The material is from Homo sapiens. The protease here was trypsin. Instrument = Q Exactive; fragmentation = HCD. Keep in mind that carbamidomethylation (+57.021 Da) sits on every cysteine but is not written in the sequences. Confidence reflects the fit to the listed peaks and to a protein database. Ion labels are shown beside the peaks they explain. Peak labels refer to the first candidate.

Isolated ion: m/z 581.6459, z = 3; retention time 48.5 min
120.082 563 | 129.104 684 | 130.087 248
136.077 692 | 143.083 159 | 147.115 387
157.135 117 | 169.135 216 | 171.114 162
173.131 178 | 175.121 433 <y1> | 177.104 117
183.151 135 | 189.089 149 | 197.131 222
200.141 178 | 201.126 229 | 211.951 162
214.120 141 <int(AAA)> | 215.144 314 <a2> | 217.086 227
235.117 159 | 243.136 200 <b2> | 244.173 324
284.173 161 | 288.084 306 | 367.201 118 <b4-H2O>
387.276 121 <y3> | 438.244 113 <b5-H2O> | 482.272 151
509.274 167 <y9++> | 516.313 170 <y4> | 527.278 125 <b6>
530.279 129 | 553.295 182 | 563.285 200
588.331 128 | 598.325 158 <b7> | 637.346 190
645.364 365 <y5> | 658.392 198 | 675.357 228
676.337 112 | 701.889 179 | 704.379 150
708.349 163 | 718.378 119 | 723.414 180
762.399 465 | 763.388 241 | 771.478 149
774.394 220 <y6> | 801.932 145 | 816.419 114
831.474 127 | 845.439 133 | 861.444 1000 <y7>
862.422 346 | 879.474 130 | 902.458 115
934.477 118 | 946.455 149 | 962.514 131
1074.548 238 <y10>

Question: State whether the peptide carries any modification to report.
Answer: No reportable modification.

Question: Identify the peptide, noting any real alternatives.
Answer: ELAAAAAAGGVSEEELVR - 0.99